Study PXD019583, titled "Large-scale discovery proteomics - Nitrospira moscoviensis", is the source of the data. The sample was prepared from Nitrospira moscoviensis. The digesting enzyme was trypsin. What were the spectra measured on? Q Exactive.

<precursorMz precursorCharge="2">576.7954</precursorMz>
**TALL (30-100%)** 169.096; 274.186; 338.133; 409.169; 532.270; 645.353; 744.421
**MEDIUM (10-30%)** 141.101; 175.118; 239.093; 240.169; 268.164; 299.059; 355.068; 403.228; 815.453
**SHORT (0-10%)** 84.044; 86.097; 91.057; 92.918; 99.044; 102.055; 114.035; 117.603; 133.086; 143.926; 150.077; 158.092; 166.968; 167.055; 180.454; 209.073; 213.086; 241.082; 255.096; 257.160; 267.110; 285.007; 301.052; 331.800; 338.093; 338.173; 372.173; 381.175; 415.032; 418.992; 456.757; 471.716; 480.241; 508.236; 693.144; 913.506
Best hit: (pyro)-QEPAVLEEVR
Chance of being right: 99%
Modifications: cyclisation to pyroglutamate on the N-terminus | Monoisotopic mass: 1151.5823 Da | Error: -5.2 ppm | Matched intensity: 77% | Cleavages seen: 8 of 9 | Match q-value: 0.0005 | From protein: Serine hydroxymethyltransferase (glyA, A0A0K2G6K8) | Position in protein: 395-404 | Protein's organism: Nitrospira moscoviensis | Neutral mass: 1151.576 Da | Order taken from the database: Q1-E2
Assignments: 645.353 -> y5, 338.133 -> b3, 169.096 -> int PA, 744.421 -> y6, 274.186 -> y2, 409.169 -> b4, 532.270 -> y4, 141.101 -> int PA-CO, 175.118 -> y1, 268.164 -> int PAV, 815.453 -> y7, 403.228 -> y3, 381.175 -> a4, 84.044 -> a1, 456.757 -> y8(2+), 372.173 -> int LEE, 86.097 -> immonium L/I, 158.092 -> y1-NH3, 480.241 -> a5, 508.236 -> b5, 241.082 -> b2, 257.160 -> y2-NH3, 213.086 -> a2, 102.055 -> immonium E